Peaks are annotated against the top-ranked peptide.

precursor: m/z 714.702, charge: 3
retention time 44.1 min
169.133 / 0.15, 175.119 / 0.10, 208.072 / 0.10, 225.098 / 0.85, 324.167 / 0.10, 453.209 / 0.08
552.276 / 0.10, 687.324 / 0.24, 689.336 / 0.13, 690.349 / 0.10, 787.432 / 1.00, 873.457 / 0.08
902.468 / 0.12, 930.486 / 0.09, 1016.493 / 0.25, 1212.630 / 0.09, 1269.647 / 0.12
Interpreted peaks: 175.119 = y(1), 787.432 = y(7), 902.468 = y(8), 1016.493 = y(9), 1212.630 = y(11), 1269.647 = y(12), 225.098 = b(2), 324.167 = b(3), 453.209 = b(4), 552.276 = b(5), 689.336 = b(6), 873.457 = b(8), 930.486 = b(9)
Peptide: SHVEVHLAGPVNDPETLATR (confidence 0.99)
Modified residues: none; Backbone bonds with an ion: 11 of 19; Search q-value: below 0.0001; Measured neutral mass: 2141.084 Da

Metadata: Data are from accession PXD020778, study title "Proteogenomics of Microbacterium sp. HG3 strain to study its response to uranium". Sample: Microbacterium sp. Experimental condition: strain: HG3. Digestion enzyme: trypsin. The measurements were made on Q Exactive HF.